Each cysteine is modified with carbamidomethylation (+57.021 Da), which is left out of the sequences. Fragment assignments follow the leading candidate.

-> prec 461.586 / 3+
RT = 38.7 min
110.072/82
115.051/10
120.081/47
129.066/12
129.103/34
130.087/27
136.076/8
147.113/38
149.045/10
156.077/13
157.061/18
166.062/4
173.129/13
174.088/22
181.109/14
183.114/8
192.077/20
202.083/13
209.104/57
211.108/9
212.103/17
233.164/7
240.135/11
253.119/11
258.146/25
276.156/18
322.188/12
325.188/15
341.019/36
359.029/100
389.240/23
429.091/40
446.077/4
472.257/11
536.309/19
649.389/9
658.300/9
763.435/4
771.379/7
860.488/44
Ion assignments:
  110.072 H immonium
  209.104 AH internal
  120.081 F immonium
  860.488 y(7)
  147.113 y(1)
  129.103 y(1)-H2O
  130.087 y(1)-NH3
  258.146 y(2)-H2O
  389.240 y(3)
  174.088 a(2)
  536.309 y(4)
  276.156 y(2)
  212.103 PN internal
  325.188 PNL internal
  181.109 AH-CO internal
  202.083 b(2)
  322.188 LAH internal
  472.257 PNLF internal
  649.389 y(5)
  763.435 y(6)
Sequence: NSLAHPNLFIEK (0.99)
Modifications: none | Calculated monoisotopic mass: 1381.7354 Da | Bond coverage: 8 of 11

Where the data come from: The biological source of the sample is Homo sapiens. The fragmentation method was HCD.